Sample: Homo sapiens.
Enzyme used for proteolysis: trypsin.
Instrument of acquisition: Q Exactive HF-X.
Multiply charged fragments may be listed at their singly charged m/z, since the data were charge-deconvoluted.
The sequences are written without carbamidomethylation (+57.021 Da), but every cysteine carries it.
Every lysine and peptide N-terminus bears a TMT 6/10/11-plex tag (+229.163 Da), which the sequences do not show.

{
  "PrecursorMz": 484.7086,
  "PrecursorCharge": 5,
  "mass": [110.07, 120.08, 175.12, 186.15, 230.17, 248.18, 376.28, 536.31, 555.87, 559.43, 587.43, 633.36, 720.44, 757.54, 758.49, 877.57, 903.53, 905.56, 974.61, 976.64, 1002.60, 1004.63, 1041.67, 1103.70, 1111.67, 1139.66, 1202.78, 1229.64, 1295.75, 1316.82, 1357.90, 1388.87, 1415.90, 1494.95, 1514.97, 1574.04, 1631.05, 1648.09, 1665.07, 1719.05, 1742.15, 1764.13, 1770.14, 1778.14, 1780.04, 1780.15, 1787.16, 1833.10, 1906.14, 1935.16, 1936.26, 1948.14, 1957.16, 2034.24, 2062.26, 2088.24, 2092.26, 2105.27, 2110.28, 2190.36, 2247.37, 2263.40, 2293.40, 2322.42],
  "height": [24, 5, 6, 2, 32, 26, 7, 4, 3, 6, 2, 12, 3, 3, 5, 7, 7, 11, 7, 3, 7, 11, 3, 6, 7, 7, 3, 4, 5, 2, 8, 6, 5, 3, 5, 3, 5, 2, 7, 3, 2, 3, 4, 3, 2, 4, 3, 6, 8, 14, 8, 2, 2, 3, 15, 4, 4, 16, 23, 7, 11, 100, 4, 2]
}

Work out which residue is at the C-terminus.
Lysine [K].

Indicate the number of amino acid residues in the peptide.
Residues: 13.

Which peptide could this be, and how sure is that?
KNGFVVLKGRPCK
How sure: secure, 99%
Alternatives: none

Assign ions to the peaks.
Imm-F 120.08, cleaved tag 230.17, y1 376.28, y2 536.31, a1 559.43, b1 587.43, y3 633.36, b3 758.49, a4 877.57, b4 905.56, a5 976.64, b5 1004.63, b6 1103.70, y7 1316.82, y8 1415.90, y9 1514.97, b8 1574.04, b9 1631.05, y11 1719.05, b10-NH3 1770.14, b10 1787.16, y12 1833.10